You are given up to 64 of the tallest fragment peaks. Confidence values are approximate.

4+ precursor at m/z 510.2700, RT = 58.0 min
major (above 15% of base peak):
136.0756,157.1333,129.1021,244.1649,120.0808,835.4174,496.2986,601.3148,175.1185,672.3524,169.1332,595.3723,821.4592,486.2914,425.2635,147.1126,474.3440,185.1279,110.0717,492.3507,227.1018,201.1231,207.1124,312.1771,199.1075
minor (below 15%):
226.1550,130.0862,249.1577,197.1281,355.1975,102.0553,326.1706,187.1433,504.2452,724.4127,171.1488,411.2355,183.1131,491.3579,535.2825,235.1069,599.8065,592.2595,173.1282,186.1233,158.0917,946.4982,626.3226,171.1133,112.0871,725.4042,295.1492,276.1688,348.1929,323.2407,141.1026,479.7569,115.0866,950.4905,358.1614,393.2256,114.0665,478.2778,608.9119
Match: (carb)-AFKDTGKTPVEPEVAIHR (0.90)
Modified residues: carbamylation on the N-terminus
Error: -6.6 ppm
Bonds covered: 9 of 17
From protein: Small ribosomal subunit protein uS10 (RPS20, P60866)
Measured neutral mass: 2037.051 Da
Stretches of unproven order: A1-T5, G6-V10
Peaks accounted for:
102.0553 → immonium E
110.0717 → immonium H
112.0871 → immonium R-NH3
120.0808 → immonium F
158.0917 → y1-NH3
175.1185 → y1
295.1492 → y2-NH3
312.1771 → y2
326.1706 → int. PVE
411.2355 → y7^2
425.2635 → y3
478.2778 → y13^3
496.2986 → y4
595.3723 → y5
724.4127 → y6
821.4592 → y7
950.4905 → y8

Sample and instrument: The sample material stems from Homo sapiens. Experimental condition: strain: primary human umbilical vein endothelial cells (HUVEC); material: cells; extract: nuclear protein fraction; treatment: untreated control; method: Q Exactive, data-dependent label-free. Peptides were generated by digestion with trypsin. Acquired with HCD fragmentation.